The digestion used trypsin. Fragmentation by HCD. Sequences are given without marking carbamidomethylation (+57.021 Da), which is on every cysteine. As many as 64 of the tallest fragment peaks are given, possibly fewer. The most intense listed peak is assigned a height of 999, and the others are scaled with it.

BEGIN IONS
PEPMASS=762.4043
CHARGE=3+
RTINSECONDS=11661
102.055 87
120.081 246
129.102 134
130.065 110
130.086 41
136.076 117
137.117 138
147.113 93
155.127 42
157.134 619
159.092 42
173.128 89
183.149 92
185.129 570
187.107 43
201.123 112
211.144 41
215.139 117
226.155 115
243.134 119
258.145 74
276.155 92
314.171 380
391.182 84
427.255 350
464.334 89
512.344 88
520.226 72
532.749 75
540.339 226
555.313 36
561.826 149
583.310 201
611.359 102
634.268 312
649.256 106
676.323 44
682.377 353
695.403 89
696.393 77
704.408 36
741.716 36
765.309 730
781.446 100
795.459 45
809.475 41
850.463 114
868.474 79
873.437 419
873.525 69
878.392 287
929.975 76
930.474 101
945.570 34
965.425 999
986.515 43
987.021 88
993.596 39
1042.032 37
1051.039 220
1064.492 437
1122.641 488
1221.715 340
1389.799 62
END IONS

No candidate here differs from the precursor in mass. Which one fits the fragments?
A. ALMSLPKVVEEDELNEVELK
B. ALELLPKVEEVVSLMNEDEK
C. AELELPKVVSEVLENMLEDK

Result: B, ALELLPKVEEVVSLMNEDEK.

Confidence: very strong
Fragment annotation:
| m/z | ion |
|---|---|
| 102.055 | imm E |
| 129.102 | y1-18 |
| 130.086 | y1-17 |
| 147.113 | y1 |
| 157.134 | a2 |
| 173.128 | int SL-28 |
| 183.149 | int LP-28 |
| 185.129 | b2 |
| 187.107 | int VS |
| 201.123 | int SL |
| 211.144 | int LP |
| 215.139 | int LE-28 |
| 226.155 | int PK |
| 243.134 | int LE |
| 258.145 | y2-18 |
| 276.155 | y2 |
| 314.171 | b3 |
| 391.182 | y3 |
| 427.255 | b4 |
| 512.344 | a5 |
| 520.226 | y4 |
| 532.749 | y9^2+ |
| 540.339 | b5 |
| 561.826 | b10^2+ |
| 583.310 | int PKVEE |
| 611.359 | b11^2+ |
| 634.268 | y5 |
| 682.377 | int PKVEEV |
| 695.403 | b13-18^2+ |
| 704.408 | b13^2+ |
| 765.309 | y6 |
| 873.437 | y15^2+ |
| 878.392 | y7 |
| 929.975 | y16^2+ |
| 930.474 | y16^2+ isotope |
| 965.425 | y8 |
| 986.515 | y17^2+ |
| 987.021 | y17^2+ isotope |
| 993.596 | b9 |
| 1042.032 | y18-18^2+ |
| 1051.039 | y18^2+ |
| 1064.492 | y9 |
| 1122.641 | b10 |
| 1221.715 | b11 |
| 1389.799 | b13-18 |